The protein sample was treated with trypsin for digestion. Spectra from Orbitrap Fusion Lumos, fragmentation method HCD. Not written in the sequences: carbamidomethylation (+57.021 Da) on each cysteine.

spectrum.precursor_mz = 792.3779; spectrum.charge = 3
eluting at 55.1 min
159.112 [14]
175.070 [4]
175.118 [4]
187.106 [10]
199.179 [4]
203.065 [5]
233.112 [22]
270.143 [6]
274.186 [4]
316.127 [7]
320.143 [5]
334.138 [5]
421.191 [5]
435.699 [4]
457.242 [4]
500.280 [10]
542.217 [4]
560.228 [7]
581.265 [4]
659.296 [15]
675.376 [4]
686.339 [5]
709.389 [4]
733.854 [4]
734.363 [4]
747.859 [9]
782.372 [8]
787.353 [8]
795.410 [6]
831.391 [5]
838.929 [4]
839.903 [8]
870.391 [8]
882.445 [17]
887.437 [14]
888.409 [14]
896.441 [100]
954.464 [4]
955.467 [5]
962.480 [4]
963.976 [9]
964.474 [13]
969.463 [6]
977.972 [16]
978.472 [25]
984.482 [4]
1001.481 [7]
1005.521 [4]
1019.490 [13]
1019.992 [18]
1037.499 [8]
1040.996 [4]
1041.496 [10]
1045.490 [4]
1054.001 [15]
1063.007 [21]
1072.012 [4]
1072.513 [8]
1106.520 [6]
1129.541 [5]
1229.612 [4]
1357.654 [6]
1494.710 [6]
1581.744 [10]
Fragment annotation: 233.112 y2 +VD; 320.143 y3 +S; 421.191 y4 +T; 203.065 b2 +DS; 560.228 b6; 659.296 b7 +V; 787.353 b8 +Q; 1001.481 b10 +TL; 1129.541 b12 +GA; 1357.654 b14 +VE; 1494.710 b15 +H; 747.859 b15(2+); 1581.744 b16 +S; 839.903 b17(2+) +P; 896.441 b18(2+) +L; 977.972 b19(2+) +Y; 1072.012 b21(2+) +TS; 542.217 b6-18; 870.391 b9-18; 435.699 b9-18(2+); 782.372 b16-18(2+); 831.391 b17-17(2+); 887.437 b18-18(2+); 969.463 b19-17(2+); 1019.490 b20-18(2+); 1019.992 b20-17(2+); 1063.007 b21-18(2+); 175.070 a2; 159.112 internal SV-28; 187.106 internal SV; 978.472 b19(2+) 13C; 1072.513 b21(2+) 13C
Interpretation: DSGDGKVQTLGAVEHSPLYTSVD
Confidence: almost certain, 99%
Modified residues: none
Calculated mass: 2374.1288 Da
Mass error: -7.1 ppm
Measured neutral mass: 2374.112 Da
Termini: one end was not made by the enzyme
Residues whose order the peaks leave open: D1-S2, G3-K6, T9-L10, G11-A12, V13-E14, V22-D23